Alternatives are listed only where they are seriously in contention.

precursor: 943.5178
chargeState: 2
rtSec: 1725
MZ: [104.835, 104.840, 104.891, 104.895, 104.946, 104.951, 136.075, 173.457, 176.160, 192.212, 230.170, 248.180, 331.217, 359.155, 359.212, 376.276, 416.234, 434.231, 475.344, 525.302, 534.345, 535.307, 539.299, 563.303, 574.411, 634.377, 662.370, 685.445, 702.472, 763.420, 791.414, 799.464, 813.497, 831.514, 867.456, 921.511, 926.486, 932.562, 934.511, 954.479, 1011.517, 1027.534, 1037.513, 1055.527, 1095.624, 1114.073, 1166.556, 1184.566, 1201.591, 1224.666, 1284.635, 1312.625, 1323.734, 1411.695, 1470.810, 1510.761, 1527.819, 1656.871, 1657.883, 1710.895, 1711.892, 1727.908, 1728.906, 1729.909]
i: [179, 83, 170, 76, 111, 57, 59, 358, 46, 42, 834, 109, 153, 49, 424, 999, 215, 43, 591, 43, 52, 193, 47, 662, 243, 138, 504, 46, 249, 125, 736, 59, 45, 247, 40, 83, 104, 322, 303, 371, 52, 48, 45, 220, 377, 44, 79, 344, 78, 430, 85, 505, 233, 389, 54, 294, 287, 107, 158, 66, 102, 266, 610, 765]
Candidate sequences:
1) [TMT6plex]-EGFVEYTEQVVK[TMT6plex] [99%]
Mods: a TMT 6/10/11-plex tag on the N-terminus and a TMT 6/10/11-plex tag on K12 | Formula: C81[13C]8H138N16[15N]2O26 | Calculated mass: 1885.0239 Da | Precursor mass error: -1.5 ppm | Matched intensity: 74% | Bond coverage: 11 of 11 | Observed mass: 1885.021 Da
Ion assignments: y_1 at 376.28, y_2 at 475.34, y_3 at 574.41, y_4 at 702.47, y_5 at 831.51, y_6 at 932.56, y_7 at 1095.62, y_8 at 1224.67, y_9 at 1323.73, y_10 at 1470.81, y_11 at 1527.82, b_1 at 359.21, b_2 at 416.23, b_3 at 563.30, b_4 at 662.37, b_5 at 791.41, b_6 at 954.48, b_7 at 1055.53, b_8 at 1184.57, b_9 at 1312.63, b_10 at 1411.70, b_11 at 1510.76, y_4-NH3 at 685.45, y_5-H2O at 813.50, b_7-H2O at 1037.51, b_8-H2O at 1166.56, a_1 at 331.22, a_3 at 535.31, a_4 at 634.38, a_5 at 763.42, a_6 at 926.49, a_7 at 1027.53, a_9 at 1284.64, p-H2O^2 at 934.51, internal TEQ at 359.16, immonium Y at 136.08, intact tag at 230.17

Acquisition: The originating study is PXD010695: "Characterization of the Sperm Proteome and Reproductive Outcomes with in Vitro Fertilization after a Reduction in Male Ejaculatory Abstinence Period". Derived from Homo sapiens. Experimental condition: material: sperm from semen; clinical group: normal. The digesting enzyme was trypsin. Instrument: Orbitrap Fusion; fragmentation: HCD.